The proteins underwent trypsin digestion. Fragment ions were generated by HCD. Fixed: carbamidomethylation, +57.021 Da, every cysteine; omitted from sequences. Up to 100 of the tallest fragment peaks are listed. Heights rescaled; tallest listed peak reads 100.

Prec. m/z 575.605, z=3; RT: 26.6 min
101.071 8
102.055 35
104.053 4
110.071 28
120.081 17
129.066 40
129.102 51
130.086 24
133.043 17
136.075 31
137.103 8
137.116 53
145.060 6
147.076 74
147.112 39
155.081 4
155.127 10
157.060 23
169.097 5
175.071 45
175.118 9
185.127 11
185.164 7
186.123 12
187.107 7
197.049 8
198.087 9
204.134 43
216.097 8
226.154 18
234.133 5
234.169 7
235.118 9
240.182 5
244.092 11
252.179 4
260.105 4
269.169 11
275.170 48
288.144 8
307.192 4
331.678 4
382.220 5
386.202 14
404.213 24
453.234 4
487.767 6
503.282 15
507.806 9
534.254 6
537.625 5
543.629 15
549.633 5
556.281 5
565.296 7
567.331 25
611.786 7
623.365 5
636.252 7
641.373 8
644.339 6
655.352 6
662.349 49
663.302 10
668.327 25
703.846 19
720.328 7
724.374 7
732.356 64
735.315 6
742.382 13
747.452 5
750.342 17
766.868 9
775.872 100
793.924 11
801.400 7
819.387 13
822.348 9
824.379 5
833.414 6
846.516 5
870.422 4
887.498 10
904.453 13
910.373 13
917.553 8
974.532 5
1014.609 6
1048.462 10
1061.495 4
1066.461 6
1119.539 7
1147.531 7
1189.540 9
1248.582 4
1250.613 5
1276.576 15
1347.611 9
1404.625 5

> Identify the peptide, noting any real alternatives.
1. SSSGALRGVCSCVEAGK: near certain

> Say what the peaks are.
101.071 internal GA-28, 102.055 E immonium, 129.066 internal GA, 129.102 y1-18, 130.086 y1-17, 133.043 C(cam) immonium, 145.060 internal SG, 147.076 a2, 147.112 y1, 157.060 b2-18, 175.071 b2, 185.127 internal AL, 186.123 y2-18, 187.107 y2-17, 198.087 internal SGA-18, 204.134 y2, 216.097 internal SGA, 244.092 b3-18, 260.105 internal VC, 275.170 y3, 386.202 y4-18, 404.213 y4, 503.282 y5, 611.786 y11^2, 668.327 y12^2, 703.846 y13^2, 732.356 y14^2, 750.342 y7, 766.868 y15-18^2, 775.872 y15^2, 819.387 y16^2, 910.373 y8, 1048.462 y10-18, 1066.461 y10

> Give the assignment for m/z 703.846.
m/z: 703.846 | Ion: y13^2 | Description: the last 13 residues (ALRGVCSCVEAGK), charge 2+

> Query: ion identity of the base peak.
The ion y15^2 gives the peak at m/z 775.872; it corresponds to the last 15 residues (SGALRGVCSCVEAGK), charge 2+.

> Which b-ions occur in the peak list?
b2.